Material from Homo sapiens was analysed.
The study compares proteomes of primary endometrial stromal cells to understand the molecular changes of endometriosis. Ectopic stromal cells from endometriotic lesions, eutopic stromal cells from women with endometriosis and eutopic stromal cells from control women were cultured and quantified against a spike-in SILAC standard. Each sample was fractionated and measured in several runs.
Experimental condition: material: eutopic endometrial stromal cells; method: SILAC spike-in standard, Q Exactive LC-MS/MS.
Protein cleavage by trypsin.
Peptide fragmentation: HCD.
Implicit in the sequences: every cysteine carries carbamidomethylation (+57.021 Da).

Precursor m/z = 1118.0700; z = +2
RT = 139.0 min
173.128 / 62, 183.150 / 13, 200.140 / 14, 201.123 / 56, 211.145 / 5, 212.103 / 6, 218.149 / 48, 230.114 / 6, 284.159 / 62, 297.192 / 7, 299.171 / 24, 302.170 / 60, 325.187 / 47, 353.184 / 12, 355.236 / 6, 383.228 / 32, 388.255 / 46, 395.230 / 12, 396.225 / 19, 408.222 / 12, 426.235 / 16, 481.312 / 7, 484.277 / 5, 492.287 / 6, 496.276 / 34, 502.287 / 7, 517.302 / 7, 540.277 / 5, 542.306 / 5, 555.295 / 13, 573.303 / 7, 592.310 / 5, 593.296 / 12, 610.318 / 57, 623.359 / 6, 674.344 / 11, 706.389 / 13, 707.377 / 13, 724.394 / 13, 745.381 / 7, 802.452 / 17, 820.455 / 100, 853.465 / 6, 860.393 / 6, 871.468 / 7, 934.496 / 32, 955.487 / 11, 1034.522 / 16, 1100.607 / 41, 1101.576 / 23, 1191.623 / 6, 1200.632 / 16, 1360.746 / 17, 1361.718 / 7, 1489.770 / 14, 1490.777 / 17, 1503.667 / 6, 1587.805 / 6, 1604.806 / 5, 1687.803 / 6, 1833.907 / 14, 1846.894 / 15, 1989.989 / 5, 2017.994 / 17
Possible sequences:
- SITVTQDEGIRPSTTMEGLAK as its M+1 isotope, probability 90%
Molecular formula: C93H160N26O35S
Monoisotopic mass: 2233.1260 Da
Backbone bonds with an ion: 11 of 20
Protein match: 3-ketoacyl-CoA thiolase, peroxisomal (ACAA1, P09110)
Taxon: Homo sapiens
Neutral mass: 2234.125 Da (M+1 peak)
Stretches of unproven order: S1-I2, G9-R11, P12-M16, G18-L19, A20-K21
Matched peaks: 173.128 -> a2, 284.159 -> b3-H2O, 302.170 -> b3, 201.123 -> b2, 218.149 -> y2, 388.255 -> y4, 383.228 -> b4-H2O, 1490.777 -> y14+i, 1360.746 -> y13, 1200.632 -> b11, 1034.522 -> y10, 1846.894 -> b17, 1489.770 -> y14, 1833.907 -> y17, 200.140 -> y2-H2O, 745.381 -> b7, 517.302 -> y5, 502.287 -> b5, 212.103 -> internal-TQ-H2O, 230.114 -> internal-TQ, 592.310 -> b11-NH3^2, 484.277 -> b5-H2O, 1604.806 -> y15